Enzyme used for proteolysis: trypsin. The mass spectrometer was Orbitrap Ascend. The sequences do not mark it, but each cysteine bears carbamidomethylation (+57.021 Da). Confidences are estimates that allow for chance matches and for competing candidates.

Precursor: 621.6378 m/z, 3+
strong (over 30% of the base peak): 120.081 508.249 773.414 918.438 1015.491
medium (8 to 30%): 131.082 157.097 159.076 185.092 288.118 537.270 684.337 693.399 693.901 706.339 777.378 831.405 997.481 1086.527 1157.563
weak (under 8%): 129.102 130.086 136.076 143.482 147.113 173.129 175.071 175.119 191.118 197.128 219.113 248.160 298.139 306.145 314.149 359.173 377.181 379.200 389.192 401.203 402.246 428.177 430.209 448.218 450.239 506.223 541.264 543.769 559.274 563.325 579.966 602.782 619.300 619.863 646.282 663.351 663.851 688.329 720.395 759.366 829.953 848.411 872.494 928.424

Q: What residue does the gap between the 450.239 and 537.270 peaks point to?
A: The residue mass of serine (S) is 87.032, which matches the gap of 87.031.

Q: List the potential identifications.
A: SAEISAFAAPSFFSAMTK
Est. probability: 99%
Next best: none in contention

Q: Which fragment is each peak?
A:
  1015.49 y9
  508.25 y9 2+
  120.08 imm F
  918.44 y8
  831.41 y7
  684.34 y6
  131.08 a2
  288.12 b3
  537.27 y5
  706.34 b7
  159.08 b2
  777.38 b8
  997.48 y9-H2O
  1086.53 y10
  1157.56 y11
  185.09 internal PS
  157.10 internal PS-CO
  759.37 b8-H2O
  543.77 y10 2+
  541.26 b6-H2O
  559.27 b6
  191.12 internal AF-CO
  129.10 y1-H2O
  377.18 internal SAFA
  450.24 y4
  848.41 b9
  248.16 y2
  147.11 y1
  401.20 b4
  379.20 y3
  306.15 internal SAF
  219.11 internal AF
  130.09 y1-NH3

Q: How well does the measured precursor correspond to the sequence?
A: Theoretical m/z = 621.6380, thus error = -0.2 ppm.

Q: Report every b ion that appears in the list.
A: b2, b3, b4, b6, b7, b8 and b9.

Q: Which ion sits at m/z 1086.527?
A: The ion y10 gives the peak at m/z 1086.527; it corresponds to the last 10 residues (APSFFSAMTK), charge 1+.

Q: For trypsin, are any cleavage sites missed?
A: No missed cleavages.